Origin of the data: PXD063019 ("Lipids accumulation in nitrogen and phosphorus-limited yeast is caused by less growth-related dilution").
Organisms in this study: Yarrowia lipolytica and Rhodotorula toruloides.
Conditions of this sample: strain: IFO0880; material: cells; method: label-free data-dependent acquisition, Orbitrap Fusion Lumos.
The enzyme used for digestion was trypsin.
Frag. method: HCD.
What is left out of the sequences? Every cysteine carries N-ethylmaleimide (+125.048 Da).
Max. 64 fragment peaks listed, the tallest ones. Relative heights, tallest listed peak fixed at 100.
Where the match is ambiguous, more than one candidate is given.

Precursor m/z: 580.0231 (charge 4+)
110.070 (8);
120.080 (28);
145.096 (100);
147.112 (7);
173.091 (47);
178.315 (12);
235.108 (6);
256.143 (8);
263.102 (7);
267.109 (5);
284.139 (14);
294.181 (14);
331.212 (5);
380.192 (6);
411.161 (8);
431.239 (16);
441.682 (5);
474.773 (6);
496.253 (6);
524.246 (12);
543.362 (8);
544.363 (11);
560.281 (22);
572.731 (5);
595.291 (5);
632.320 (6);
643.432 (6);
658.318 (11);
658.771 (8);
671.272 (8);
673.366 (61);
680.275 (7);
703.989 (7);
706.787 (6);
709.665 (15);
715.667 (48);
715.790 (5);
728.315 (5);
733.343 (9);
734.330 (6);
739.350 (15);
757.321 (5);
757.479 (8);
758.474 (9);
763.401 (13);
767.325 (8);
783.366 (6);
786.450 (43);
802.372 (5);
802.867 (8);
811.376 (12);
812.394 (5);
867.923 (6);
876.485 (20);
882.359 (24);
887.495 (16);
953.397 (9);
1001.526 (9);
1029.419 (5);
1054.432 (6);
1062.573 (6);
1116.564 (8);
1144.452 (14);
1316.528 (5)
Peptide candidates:
  TAGDTHLGGEDFDNTLLEHFK 0.99
Molecular formula: C101H149N27O36
Intensity explained: 66%
Bonds covered: 15 of 20
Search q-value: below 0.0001
Specificity: one end was not made by the enzyme
Peaks accounted for:
H immonium	110.070
F immonium	120.080
a2	145.096
y1	147.112
b2	173.091
internal DF-CO	235.108
internal DF	263.102
internal EH	267.109
y2	294.181
internal LEH	380.192
internal GDTH	411.161
y3	431.239
y4	560.281
y10²⁺	632.320
y17³⁺	658.318
b13²⁺	658.771
y5	673.366
b14-H2O²⁺	706.787
y19³⁺	715.667
b14²⁺	715.790
y20³⁺	739.350
b15-H2O²⁺	757.321
y6	786.450
y14-H2O²⁺	802.372
y14-NH3²⁺	802.867
y14²⁺	811.376
y15²⁺	867.923
y7	887.495
y8	1001.526
b11	1054.432
y9	1116.564
b13	1316.528